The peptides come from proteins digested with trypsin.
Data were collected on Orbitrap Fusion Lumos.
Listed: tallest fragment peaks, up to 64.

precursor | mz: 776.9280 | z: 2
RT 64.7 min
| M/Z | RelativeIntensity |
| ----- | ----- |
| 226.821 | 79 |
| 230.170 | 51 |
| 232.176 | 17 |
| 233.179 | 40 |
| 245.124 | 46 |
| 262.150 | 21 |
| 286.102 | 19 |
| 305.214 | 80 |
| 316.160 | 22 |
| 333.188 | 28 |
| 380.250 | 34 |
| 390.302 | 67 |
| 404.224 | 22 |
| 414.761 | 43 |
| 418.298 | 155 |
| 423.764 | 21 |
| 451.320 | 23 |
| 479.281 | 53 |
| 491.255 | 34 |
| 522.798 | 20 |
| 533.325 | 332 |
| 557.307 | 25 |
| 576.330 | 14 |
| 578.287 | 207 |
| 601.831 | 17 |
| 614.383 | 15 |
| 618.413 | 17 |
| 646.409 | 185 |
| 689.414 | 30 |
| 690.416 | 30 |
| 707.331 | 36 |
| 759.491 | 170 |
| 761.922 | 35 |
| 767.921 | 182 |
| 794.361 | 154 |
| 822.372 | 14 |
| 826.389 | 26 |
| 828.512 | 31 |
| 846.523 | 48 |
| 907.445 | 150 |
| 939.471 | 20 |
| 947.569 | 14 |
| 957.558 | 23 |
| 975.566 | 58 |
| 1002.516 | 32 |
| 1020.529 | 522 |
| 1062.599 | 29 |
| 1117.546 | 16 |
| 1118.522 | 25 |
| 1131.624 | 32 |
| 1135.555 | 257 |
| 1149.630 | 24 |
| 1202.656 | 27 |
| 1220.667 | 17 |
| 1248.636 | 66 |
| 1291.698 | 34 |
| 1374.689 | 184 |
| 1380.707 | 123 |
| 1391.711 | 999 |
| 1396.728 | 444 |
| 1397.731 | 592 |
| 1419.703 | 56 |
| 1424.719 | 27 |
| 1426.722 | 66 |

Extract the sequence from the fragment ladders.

The uncharged mass of the precursor at m/z 776.9280 (2+) is 1551.841 Da.

y-ion ladder, read starting at the C-terminus, from H2O plus a proton (19.018):
y2 262.150: +243.132 = a gap that may be R + S (this step gives no order)
y3 333.188: +71.038 = A
y4 404.224: +71.036 = A
y5 491.255: +87.031 = S
y6 578.287: +87.032 = S
y7 707.331: +129.044 = E
y8 794.361: +87.030 = S
y9 907.445: +113.084 = L/I
y10 1020.529: +113.084 = L/I
y11 1135.555: +115.026 = D
What remains between the final y ion and the whole peptide (MH+)? 417.29 = L/I with the terminal +304.21

b series, read from the N-terminus, starting from a proton (1.007):
b1 418.298: +417.291 = L/I with the terminal +304.21
b2 533.325: +115.027 = D
b3 646.409: +113.084 = L/I
b4 759.491: +113.082 = L/I
b5 846.523: +87.032 = S
b6 975.566: +129.043 = E
b7 1062.599: +87.033 = S
b8 1149.630: +87.031 = S
b9 1220.667: +71.037 = A
b10 1291.698: +71.031 = A
Interval from the last b ion to the full peptide (MH+ less H2O): 243.14 = a gap that may be R + S (this step gives no order)

So far the sequence reads (+304.21)-LDLLSESSAA{243.132}, with masses in place of the unread parts. L stands for leucine or isoleucine, which have the same mass.

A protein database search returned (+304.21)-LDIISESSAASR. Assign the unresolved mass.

243.132 = SR (calculated 243.133)
The peptide's calculated mass is 1551.843 Da.

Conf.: 0.99
Ion assignments: y(2)-NH3 = 245.124, y(2) = 262.150, cleaved tag = 305.214, y(3)-NH3 = 316.160, y(3) = 333.188, a(1) = 390.302, y(4) = 404.224, b(1) = 418.298, y(5) = 491.255, b(2) = 533.325, y(6) = 578.287, a(3) = 618.413, b(3) = 646.409, y(7) = 707.331, b(4) = 759.491, precursor-H2O 2+ = 767.921, y(8) = 794.361, b(5)-H2O = 828.512, b(5) = 846.523, y(9) = 907.445, a(6) = 947.569, b(6)-H2O = 957.558, b(6) = 975.566, y(10)-H2O = 1002.516, y(10) = 1020.529, b(7) = 1062.599, y(11)-H2O = 1117.546, y(11)-NH3 = 1118.522, b(8)-H2O = 1131.624, y(11) = 1135.555, b(8) = 1149.630, b(9)-H2O = 1202.656, b(9) = 1220.667, b(10) = 1291.698